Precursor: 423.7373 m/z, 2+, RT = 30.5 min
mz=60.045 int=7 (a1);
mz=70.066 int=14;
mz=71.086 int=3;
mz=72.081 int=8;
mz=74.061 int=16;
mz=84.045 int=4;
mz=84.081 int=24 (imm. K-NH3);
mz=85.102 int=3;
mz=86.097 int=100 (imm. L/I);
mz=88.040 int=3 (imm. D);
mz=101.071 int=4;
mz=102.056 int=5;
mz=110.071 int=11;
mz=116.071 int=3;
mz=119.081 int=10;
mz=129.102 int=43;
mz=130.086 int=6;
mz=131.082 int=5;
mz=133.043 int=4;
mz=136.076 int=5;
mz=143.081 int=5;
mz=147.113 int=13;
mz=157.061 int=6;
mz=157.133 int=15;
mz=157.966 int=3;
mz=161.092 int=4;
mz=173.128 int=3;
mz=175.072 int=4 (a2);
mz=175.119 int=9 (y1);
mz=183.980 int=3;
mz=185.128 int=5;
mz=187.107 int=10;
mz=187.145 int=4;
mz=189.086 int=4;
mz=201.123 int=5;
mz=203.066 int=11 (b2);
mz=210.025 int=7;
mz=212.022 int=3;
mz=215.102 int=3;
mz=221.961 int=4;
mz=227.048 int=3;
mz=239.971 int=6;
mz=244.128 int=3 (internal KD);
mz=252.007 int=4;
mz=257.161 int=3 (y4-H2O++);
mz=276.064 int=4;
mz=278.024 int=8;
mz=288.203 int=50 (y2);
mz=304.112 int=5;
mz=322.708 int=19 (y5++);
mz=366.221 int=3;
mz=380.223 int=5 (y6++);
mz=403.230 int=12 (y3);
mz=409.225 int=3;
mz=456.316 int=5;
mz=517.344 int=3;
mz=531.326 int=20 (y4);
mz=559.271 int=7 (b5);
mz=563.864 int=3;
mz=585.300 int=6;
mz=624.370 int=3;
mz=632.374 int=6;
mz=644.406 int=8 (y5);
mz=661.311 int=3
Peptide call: SDIKDIR, almost certain, 99%
PTMs: none | Molecular formula: C35H63N11O13 | Calculated mass: 845.4607 Da | Precursor mass error: -0.7 ppm | Intensity explained: 48% | Measured neutral mass: 845.460 Da | Residues the ladder does not order: none

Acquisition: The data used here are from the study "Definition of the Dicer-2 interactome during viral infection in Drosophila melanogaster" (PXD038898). Species sampled: Drosophila melanogaster. Sample conditions: material: whole adult flies; extract: anti-GFP immunoprecipitate. Digestion of the proteins employed trypsin. Analysis was carried out on Q Exactive.